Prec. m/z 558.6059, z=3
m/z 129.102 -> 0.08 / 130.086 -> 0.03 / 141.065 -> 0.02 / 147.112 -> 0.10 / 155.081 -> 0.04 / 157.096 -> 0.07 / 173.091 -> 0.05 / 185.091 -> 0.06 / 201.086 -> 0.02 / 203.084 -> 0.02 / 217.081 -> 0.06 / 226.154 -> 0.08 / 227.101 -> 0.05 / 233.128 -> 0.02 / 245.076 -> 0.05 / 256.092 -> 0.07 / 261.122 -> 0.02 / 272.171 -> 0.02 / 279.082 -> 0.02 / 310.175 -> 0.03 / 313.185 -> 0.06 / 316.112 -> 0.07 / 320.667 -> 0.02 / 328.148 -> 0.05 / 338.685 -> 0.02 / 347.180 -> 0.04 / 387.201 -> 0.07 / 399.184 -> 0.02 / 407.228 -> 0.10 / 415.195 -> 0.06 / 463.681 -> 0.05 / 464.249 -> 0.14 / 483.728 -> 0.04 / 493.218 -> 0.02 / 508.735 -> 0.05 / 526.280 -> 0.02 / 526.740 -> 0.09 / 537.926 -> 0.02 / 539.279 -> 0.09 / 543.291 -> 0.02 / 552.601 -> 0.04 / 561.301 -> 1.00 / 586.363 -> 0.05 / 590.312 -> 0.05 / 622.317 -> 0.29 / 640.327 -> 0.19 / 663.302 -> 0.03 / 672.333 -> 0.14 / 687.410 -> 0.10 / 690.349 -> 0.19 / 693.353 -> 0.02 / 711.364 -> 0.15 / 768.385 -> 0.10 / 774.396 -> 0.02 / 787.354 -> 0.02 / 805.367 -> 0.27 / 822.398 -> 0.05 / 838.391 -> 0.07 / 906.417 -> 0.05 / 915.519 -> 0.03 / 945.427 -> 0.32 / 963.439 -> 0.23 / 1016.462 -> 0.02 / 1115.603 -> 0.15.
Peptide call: SPKPETAGTDEPGPYK
Match probability: 99%
Mods: none
Calculated mass: 1672.7944 Da
Mass error: +0.9 ppm
Explained intensity: 80%
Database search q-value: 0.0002
Measured neutral mass: 1672.796 Da
Assigned peaks:
m/z 129.102 -> 0.08 y1-H2O / 130.086 -> 0.03 y1-NH3 / 141.065 -> 0.02 n/a / 147.112 -> 0.10 y1 / 155.081 -> 0.04 int(PG) / 157.096 -> 0.07 b3(2+) / 173.091 -> 0.05 int(TA) / 185.091 -> 0.06 b2 / 201.086 -> 0.02 n/a / 203.084 -> 0.02 n/a / 217.081 -> 0.06 int(TD) / 226.154 -> 0.08 int(PK) / 227.101 -> 0.05 int(PE) / 233.128 -> 0.02 int(PY-CO) / 245.076 -> 0.05 int(DE) / 256.092 -> 0.07 n/a / 261.122 -> 0.02 int(PY) / 272.171 -> 0.02 n/a / 279.082 -> 0.02 n/a / 310.175 -> 0.03 y2 / 313.185 -> 0.06 b3 / 316.112 -> 0.07 n/a / 320.667 -> 0.02 b6(2+) / 328.148 -> 0.05 int(PET) / 338.685 -> 0.02 n/a / 347.180 -> 0.04 b7-H2O(2+) / 387.201 -> 0.07 n/a / 399.184 -> 0.02 int(PETA) / 407.228 -> 0.10 y3 / 415.195 -> 0.06 int(PGPY) / 463.681 -> 0.05 n/a / 464.249 -> 0.14 y4 / 483.728 -> 0.04 b10-H2O(2+) / 493.218 -> 0.02 n/a / 508.735 -> 0.05 y10-H2O(2+) / 526.280 -> 0.02 n/a / 526.740 -> 0.09 n/a / 537.926 -> 0.02 n/a / 539.279 -> 0.09 b5 / 543.291 -> 0.02 n/a / 552.601 -> 0.04 prec-H2O(3+) / 561.301 -> 1.00 y5 / 586.363 -> 0.05 n/a / 590.312 -> 0.05 n/a / 622.317 -> 0.29 b6-H2O / 640.327 -> 0.19 b6 / 663.302 -> 0.03 n/a / 672.333 -> 0.14 y6-H2O / 687.410 -> 0.10 n/a / 690.349 -> 0.19 y6 / 693.353 -> 0.02 b7-H2O / 711.364 -> 0.15 b7 / 768.385 -> 0.10 b8 / 774.396 -> 0.02 n/a / 787.354 -> 0.02 y7-H2O / 805.367 -> 0.27 y7 / 822.398 -> 0.05 n/a / 838.391 -> 0.07 n/a / 906.417 -> 0.05 y8 / 915.519 -> 0.03 n/a / 945.427 -> 0.32 y9-H2O / 963.439 -> 0.23 y9 / 1016.462 -> 0.02 y10-H2O / 1115.603 -> 0.15 n/a.

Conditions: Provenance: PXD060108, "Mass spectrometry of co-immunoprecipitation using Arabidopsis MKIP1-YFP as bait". The sample under study is from Arabidopsis thaliana. Sample conditions: strain: Col-0; extract: anti-YFP co-immunoprecipitate. The peptides come from proteins digested with trypsin. Data acquired on Q Exactive. The peak lists were processed by MaxQuant, which moves fragments of known charge to their 1+ m/z.